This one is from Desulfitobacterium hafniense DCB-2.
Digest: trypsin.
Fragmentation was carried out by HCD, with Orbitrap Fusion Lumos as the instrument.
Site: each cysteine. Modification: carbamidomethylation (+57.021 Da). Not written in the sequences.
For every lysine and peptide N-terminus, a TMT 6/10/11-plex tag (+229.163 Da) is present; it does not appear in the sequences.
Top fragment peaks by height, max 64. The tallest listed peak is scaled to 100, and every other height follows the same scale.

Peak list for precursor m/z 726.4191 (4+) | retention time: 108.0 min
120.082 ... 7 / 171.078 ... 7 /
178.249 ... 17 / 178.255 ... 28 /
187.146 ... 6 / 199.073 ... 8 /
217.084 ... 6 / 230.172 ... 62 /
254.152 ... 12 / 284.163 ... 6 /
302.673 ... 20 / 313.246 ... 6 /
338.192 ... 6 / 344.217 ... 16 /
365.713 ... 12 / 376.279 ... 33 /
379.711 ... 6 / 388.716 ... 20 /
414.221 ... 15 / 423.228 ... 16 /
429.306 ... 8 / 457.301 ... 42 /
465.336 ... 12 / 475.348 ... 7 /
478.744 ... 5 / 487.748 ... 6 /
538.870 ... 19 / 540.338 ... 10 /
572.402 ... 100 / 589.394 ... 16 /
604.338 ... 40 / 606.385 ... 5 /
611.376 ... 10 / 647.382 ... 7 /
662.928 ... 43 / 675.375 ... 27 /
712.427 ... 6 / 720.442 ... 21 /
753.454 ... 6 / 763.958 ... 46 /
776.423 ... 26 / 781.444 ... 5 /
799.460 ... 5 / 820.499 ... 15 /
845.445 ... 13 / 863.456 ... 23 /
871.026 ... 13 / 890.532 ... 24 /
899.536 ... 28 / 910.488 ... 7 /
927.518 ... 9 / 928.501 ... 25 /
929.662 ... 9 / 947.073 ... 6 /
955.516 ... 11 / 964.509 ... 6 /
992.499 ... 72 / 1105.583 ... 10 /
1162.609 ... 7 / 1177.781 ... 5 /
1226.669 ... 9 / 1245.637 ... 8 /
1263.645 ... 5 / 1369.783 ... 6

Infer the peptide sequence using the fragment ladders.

Precursor m/z 726.4191 at 4+ works out to 2901.647 Da neutral mass.

y series, read from the C-terminus, starting from water plus a proton (19.018):
y1 376.279: +357.261 = K(+229.16)
y2 475.348: +99.069 = V
y3 572.402: +97.054 = P
y4 929.662: +357.260 = K(+229.16)
y6 1177.781: +248.119 = a gap (could be F + T, in either order)
Gap from the last y ion to MH+: 1724.87 = a stretch that the mass alone does not identify

b series, reading in from the N-terminus, initial value a proton (1.007):
b1 344.217: +343.210 = N with the terminal +229.16
b2 457.301: +113.084 = L/I
b3 604.338: +147.037 = M(+15.99)
b4 675.375: +71.037 = A
b5 776.423: +101.048 = T
b6 863.456: +87.033 = S
b7 992.499: +129.043 = a gap consistent with E
b8 1105.583: +113.084 = L/I
b9 1162.609: +57.026 = G
b10 1263.645: +101.036 = T

b 1263.645 plus y 1177.781 differs from the neutral mass plus two protons by 462.24 = a stretch that the mass alone does not identify

Combined: NLM[Oxidation]ATS<gap 129.043>LGT<gap 462.24><gap 248.119>KPVK. These steps give only the mass of each gap. L = Leu or Ile.

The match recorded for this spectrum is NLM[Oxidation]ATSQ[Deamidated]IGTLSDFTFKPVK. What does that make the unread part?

Q[Deamidated] accounts for the 129.043 gap (calc. 129.043).
LSDF accounts for the 462.24 gap (calc. 462.211).
TF accounts for the 248.119 gap (calc. 248.116).
Its calculated mass is 2901.613 Da, and the precursor gives 2901.647.

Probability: 99%
Peak annotations:
imm. F 120.082
internal SQ[Deamidated]-H2O 199.073
internal SQ[Deamidated] 217.084
tag ion 230.172
b1 344.217
y1 376.279
a2 429.306
b2 457.301
y4++ 465.336
y2 475.348
y5++ 538.870
b3-CH4SO 540.338
y3 572.402
y6++ 589.394
b3 604.338
internal TFK 606.385
b4-CH4SO 611.376
a4 647.382
y7++ 662.928
b4 675.375
b5-CH4SO 712.427
y8++ 720.442
internal FTFK 753.454
y9++ 763.958
b5 776.423
b6-CH4SO 799.460
y10++ 820.499
b6-H2O 845.445
b6 863.456
y11++ 871.026
y12-H2O++ 890.532
y12++ 899.536
b7-CH4SO 928.501
y4 929.662
y13-H2O++ 947.073
a7 964.509
b7 992.499
b8 1105.583
b9 1162.609
y6 1177.781
b10-H2O 1245.637
b10 1263.645